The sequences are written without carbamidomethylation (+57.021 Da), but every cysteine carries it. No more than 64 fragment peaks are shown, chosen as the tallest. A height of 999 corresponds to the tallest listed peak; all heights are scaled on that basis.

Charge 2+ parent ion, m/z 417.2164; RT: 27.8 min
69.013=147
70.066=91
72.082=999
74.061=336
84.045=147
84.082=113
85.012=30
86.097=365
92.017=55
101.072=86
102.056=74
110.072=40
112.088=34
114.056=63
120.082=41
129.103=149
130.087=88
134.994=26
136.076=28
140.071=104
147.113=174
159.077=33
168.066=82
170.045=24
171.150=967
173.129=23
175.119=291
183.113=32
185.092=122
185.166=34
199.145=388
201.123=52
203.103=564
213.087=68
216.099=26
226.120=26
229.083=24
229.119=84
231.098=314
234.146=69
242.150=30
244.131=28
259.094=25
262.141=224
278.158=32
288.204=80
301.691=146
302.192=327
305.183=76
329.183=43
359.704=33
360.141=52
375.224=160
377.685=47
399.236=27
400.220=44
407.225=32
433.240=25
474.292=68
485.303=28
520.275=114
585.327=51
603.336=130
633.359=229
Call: TEEVVEK
Est. probability: 95%
Alternatives: n/a
Modified residues: none
Elemental formula: C35H60N8O15
Mass error: +0.5 ppm
Explained intensity: 41%
Backbone bonds with an ion: 4 of 6
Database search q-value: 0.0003
Annotated peaks:
- 147.11: y(1)
- 375.22: y(3)
- 474.29: y(4)
- 603.34: y(5)
- 231.10: b(2)
- 360.14: b(3)
- 129.10: y(1)-H2O
- 130.09: y(1)-NH3
- 585.33: y(5)-H2O
- 213.09: b(2)-H2O
- 74.06: a(1)
- 203.10: a(2)
- 72.08: imm V
- 84.05: imm E-H2O
- 84.08: imm K-NH3
- 102.06: imm E
Probable second peptide in the scan: VVLSQASK (2+, m/z 416.25): b(2) 199.15, y(2) 234.15, y(3) 305.18, y(4) 433.24, y(5) 520.28, y(6) 633.36

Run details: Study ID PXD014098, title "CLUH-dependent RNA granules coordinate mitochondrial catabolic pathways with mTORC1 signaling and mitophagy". The sample was sourced from Mus musculus. Conditions of this sample: material: primary hepatocytes; genotype: liver-specific Cluh knockout. The digesting enzyme was trypsin. Instrument: Q Exactive (fragmentation by HCD).